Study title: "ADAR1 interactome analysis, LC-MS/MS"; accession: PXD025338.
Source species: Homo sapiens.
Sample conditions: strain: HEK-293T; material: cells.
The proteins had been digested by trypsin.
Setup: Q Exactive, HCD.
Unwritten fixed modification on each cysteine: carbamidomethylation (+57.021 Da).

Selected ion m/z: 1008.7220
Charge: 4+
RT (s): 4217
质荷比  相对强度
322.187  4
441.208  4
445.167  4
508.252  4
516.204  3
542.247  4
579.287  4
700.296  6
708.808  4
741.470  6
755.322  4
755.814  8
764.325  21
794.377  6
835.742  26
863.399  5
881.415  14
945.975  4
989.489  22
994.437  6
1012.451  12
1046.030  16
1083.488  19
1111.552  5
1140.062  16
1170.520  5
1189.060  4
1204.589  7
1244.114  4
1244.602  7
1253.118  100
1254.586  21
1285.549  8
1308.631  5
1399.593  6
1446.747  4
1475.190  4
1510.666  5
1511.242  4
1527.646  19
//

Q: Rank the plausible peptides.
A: ALHGEATNSMASDNQPEGMISESLDNLESMMPNKVRK
Match confidence: 0.99
Lower-ranked matches: none found

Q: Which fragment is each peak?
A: 741.47: y6; 1446.75: y12; 945.98: y16(2+); 989.49: y17(2+); 1046.03: y18(2+); 1111.55: y19(2+); 1140.06: y20(2+); 1204.59: y21(2+); 1253.12: y22(2+); 835.74: y22(3+); 1475.19: y26(2+); 322.19: b3; 508.25: b5; 579.29: b6; 794.38: b8; 881.42: b9; 441.21: b9(2+); 1012.45: b10; 1083.49: b11; 542.25: b11(2+); 1170.52: b12; 1285.55: b13; 1399.59: b14; 700.30: b14(2+); 1527.65: b15; 764.33: b15(2+); 1244.11: y22-H2O(2+); 1244.60: y22-NH3(2+); 1308.63: y23-NH3(2+); 863.40: b9-H2O; 994.44: b10-H2O; 755.32: b15-H2O(2+); 755.81: b15-NH3(2+); 445.17: int. SDNQ

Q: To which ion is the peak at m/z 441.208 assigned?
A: That peak, m/z 441.208, is b9(2+): the first 9 residues (ALHGEATNS), charge 2+.

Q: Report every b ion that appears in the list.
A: b3, b5, b6, b8, b9, b10, b11, b12, b13, b14 and b15.

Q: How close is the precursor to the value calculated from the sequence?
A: Calculated m/z 1008.7196 implies an error of +2.4 ppm.